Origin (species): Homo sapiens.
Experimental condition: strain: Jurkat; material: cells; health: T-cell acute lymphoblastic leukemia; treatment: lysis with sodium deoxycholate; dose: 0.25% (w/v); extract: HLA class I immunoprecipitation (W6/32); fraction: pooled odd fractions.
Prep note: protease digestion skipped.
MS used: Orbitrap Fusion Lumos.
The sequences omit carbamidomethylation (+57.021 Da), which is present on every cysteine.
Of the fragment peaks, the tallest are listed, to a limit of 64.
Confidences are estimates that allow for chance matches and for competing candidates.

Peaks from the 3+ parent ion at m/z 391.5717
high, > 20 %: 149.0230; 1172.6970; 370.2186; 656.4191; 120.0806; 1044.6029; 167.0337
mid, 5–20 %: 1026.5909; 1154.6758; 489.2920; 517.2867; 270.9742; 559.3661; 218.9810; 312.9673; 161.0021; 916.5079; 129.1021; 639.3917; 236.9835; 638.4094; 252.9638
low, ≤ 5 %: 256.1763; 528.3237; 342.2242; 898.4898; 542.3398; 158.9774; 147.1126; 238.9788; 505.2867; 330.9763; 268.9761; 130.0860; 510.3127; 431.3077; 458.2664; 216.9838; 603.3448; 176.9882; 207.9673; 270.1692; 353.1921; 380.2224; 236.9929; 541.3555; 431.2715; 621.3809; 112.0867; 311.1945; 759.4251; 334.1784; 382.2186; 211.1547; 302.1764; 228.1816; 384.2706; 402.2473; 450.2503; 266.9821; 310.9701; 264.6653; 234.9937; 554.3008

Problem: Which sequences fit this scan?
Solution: RVNFPQRKK
Conf.: 99%

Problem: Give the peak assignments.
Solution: 147.1126: y1; 431.3077: y3; 559.3661: y4; 656.4191: y5; 402.2473: y6^2+; 256.1763: b2; 370.2186: b3; 517.2867: b4; 898.4898: b7; 1026.5909: b8; 129.1021: y1-H2O; 130.0860: y1-NH3; 541.3555: y4-H2O; 542.3398: y4-NH3; 639.3917: y5-NH3; 120.0806: b2-NH3^2+; 353.1921: b3-NH3; 505.2867: b8-NH3^2+; 228.1816: a2; 342.2242: a3; 489.2920: a4; 1172.6970: prec; 382.2186: PQR internal; 510.3127: PQRK internal; 112.0867: imm R-NH3

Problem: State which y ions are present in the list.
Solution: y1, y3, y4, y5 and y6.

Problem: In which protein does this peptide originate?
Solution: Nuclear RNA export factor 1 (NXF1, Q9UBU9), residues 15 to 23.

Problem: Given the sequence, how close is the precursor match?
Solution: Error in ppm: -0.5 (calculated m/z 391.5719).

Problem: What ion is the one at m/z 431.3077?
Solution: Ion y3 is the peak at m/z 431.3077: the last 3 residues (RKK), charge 1+.